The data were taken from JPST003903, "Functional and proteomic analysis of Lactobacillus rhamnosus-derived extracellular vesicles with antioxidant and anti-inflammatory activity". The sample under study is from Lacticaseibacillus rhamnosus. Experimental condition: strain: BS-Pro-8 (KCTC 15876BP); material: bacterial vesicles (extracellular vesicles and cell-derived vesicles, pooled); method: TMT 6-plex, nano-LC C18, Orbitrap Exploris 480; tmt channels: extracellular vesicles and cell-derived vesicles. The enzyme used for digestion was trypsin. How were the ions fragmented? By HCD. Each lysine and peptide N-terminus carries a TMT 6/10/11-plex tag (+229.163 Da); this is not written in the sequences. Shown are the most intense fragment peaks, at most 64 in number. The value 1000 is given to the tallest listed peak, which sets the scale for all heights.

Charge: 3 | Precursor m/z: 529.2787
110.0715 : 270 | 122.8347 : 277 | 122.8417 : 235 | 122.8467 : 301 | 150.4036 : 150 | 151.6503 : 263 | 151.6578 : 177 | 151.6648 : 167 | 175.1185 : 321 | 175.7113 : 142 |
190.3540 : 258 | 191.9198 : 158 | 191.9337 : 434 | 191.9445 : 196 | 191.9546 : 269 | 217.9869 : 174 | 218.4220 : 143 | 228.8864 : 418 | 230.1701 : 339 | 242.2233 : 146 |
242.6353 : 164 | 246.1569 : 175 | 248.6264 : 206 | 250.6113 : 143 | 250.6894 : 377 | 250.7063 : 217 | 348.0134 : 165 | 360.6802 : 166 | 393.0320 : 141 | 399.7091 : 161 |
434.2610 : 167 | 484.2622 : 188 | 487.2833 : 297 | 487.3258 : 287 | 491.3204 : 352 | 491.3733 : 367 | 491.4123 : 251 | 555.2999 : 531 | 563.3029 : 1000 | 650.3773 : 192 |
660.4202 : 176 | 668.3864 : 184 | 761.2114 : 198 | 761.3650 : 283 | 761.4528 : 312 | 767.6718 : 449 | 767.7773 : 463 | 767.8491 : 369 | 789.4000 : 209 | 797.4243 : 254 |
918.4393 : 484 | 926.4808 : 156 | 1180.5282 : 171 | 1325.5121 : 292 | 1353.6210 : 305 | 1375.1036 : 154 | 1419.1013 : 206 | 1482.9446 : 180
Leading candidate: FGQ[Deamidated]PEEIAHTAR, 0.99
Elemental formula: C67[13C]4H109N18[15N]O22
Calculated mass: 1584.8099 Da
Error: +2.7 ppm
Cleavages seen: 9 of 11
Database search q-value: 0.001
Precursor neutral mass: 1584.814 Da
Annotated peaks: {"b3": 563.30, "y5": 555.30, "b6": 918.44, "cleaved tag": 230.17, "y1": 175.12, "immonium H": 110.07, "y7": 797.42, "b5": 789.40, "y6-H2O": 650.38, "y4": 484.26, "y6": 668.39, "y2": 246.16, "b2": 434.26, "y4++": 242.64, "y8": 926.48}